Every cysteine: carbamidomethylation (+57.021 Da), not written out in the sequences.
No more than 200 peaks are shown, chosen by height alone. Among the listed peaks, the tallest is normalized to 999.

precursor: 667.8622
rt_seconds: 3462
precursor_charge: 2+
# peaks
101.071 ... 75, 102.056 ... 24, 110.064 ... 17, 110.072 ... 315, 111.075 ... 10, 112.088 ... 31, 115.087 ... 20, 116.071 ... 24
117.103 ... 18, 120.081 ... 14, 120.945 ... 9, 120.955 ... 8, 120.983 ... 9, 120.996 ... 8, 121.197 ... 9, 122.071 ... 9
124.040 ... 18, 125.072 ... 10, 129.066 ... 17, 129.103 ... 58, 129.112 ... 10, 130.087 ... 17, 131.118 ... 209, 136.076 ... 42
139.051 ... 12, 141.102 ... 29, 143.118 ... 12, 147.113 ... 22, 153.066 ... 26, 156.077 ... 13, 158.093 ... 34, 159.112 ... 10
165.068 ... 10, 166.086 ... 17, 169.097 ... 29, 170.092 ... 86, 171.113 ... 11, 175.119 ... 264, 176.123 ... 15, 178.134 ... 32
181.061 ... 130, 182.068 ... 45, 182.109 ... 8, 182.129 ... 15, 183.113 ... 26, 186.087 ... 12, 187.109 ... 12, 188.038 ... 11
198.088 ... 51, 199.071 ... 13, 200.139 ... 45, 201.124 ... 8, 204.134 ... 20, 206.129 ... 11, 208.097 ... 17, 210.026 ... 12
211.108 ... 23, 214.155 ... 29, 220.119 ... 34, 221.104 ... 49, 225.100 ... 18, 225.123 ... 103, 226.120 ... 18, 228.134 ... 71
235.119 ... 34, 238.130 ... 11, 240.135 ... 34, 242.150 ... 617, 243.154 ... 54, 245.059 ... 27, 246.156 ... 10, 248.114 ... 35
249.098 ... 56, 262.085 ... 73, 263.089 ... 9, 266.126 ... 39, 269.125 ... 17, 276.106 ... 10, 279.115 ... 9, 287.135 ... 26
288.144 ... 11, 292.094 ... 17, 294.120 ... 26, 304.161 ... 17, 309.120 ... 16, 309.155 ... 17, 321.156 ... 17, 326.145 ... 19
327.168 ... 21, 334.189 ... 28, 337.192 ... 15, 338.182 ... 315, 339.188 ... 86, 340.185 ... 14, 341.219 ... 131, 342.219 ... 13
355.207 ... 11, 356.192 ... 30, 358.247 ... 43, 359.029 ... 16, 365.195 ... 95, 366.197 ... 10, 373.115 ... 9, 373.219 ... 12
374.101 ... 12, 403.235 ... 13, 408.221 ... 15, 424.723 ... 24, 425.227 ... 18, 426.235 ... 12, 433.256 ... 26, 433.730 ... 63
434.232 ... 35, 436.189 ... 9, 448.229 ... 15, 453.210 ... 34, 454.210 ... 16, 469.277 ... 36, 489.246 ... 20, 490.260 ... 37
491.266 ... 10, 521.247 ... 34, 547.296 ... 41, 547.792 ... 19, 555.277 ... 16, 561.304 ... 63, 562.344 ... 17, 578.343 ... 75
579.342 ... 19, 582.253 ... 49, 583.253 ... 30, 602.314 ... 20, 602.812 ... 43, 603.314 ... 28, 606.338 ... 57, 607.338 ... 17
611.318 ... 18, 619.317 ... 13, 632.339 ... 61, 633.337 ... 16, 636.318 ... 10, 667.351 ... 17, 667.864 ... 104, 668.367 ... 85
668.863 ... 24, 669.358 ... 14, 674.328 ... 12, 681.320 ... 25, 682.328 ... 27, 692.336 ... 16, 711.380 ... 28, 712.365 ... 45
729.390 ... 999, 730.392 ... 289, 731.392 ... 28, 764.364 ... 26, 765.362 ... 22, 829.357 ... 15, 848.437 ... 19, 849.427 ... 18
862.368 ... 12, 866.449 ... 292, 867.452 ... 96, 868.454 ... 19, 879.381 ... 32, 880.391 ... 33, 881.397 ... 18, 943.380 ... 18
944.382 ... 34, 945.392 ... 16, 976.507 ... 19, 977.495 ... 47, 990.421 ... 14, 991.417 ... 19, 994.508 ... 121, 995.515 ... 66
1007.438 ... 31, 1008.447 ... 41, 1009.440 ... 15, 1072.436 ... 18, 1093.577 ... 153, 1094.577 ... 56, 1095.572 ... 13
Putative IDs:
#1 LQVQHPAASVER, 99%
Mods: none
Monoisotopic mass: 1333.7102 Da
Intensity explained: 64%
Cleavages seen: 11 of 11
Source protein: Beta-hexosaminidase (nagZ, Q7WH65)
Protein positions: 307-318
Protein's organism: Bordetella bronchiseptica
Order taken from the database: none
Peaks accounted for:
101.071 immonium Q
102.056 immonium E
110.072 immonium H
111.075 immonium H M+1
112.088 immonium R-NH3
141.102 int PA-CO
158.093 y1-NH3
159.112 int SV-CO
169.097 int PA
175.119 y1
176.123 y1 M+1
187.109 int SV
200.139 int QV-CO
214.155 a2
225.123 b2-NH3
228.134 int QV
235.119 int HP
238.130 int QH-CO
240.135 int PAA
242.150 b2
243.154 b2 M+1
266.126 int QH
287.135 y2-NH3
304.161 y2
327.168 int PAAS
341.219 b3
342.219 b3 M+1
356.192 y7-H2O²⁺
365.195 y7²⁺
403.235 y3
424.723 y8-H2O²⁺
425.227 y8-H2O²⁺ M+1
426.235 int PAASV
433.730 y8²⁺
434.232 y8²⁺ M+1
469.277 b4
489.246 y9-NH3²⁺
490.260 y4
491.266 y4 M+1
547.296 y10²⁺
555.277 int PAASVE
561.304 y5
578.343 a5
579.342 a5 M+1
602.314 y11-H2O²⁺
602.812 y11-NH3²⁺
603.314 y11-NH3²⁺ M+1
606.338 b5
607.338 b5 M+1
611.318 y11²⁺
632.339 y6
633.337 y6 M+1
667.864 prec²⁺
668.367 prec²⁺ M+1
668.863 prec²⁺ M+2
711.380 y7-H2O
712.365 y7-NH3
729.390 y7
730.392 y7 M+1
731.392 y7 M+2
848.437 y8-H2O
849.427 y8-NH3
866.449 y8
867.452 y8 M+1
868.454 y8 M+2
976.507 y9-H2O
994.508 y9
995.515 y9 M+1
1093.577 y10
1094.577 y10 M+1
1095.572 y10 M+2
Likely co-fragmented peptide: NM(+15.99)QDM(+15.99)VEDYR, charge 2, m/z 666.76; its peaks: b2 262.085, y2 338.182, y3 453.210, y4 582.253, y5 681.320, y7 943.380

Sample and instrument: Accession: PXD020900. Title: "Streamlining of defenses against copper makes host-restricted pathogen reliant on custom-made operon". Derived from Bordetella bronchiseptica. French press lysis; ultracentrifugation into soluble and insoluble fractions; short SDS-PAGE stacking, one gel slice per sample, in-gel trypsin digestion; nanoLC C18 500 mm, 170 min gradient; Q Exactive HCD top-15 DDA. The sample: material: cells; medium: Stainer-Scholte medium. Protein cleavage by trypsin. The mass spectrometer used for acquisition was Q Exactive.